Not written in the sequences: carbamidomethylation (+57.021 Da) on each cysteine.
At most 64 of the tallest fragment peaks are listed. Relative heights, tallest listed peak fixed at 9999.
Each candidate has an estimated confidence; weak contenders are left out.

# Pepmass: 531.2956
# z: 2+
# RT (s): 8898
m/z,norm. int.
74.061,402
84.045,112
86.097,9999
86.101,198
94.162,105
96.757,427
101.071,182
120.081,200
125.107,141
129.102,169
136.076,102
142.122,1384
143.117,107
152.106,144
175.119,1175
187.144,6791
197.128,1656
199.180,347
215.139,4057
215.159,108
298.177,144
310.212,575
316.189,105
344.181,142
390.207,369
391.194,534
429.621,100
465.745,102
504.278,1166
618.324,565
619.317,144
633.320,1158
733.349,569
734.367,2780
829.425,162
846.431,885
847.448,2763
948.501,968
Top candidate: ITLTELSER (secure)
Residues the ladder does not order: S7-E8
Explained peaks:
- 175.119: y1
- 391.194: y3
- 504.278: y4
- 633.320: y5
- 734.367: y6
- 847.448: y7
- 948.501: y8
- 215.139: b2
- 465.745: y8-H2O++
- 197.128: b2-H2O
- 310.212: b3-H2O
- 187.144: a2
- 298.177: int. TLT-H2O
- 316.189: int. TLT
- 344.181: int. LTE
- 74.061: Imm-T
- 84.045: Imm-E-H2O
- 86.097: Imm-L/I
Further peaks fit a co-eluting peptide: TLLDIDNTR/2 at m/z 530.79, with y3 390.207, y5 618.324, y6 733.349, y7 846.431

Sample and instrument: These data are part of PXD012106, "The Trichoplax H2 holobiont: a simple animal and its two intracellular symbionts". Source species: Trichoplax sp. H2. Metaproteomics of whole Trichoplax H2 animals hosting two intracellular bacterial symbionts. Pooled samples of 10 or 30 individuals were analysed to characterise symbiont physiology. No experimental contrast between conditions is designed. Recorded for this sample: material: whole animals. Proteolysis: trypsin. Instrument: Q Exactive; fragmentation: HCD.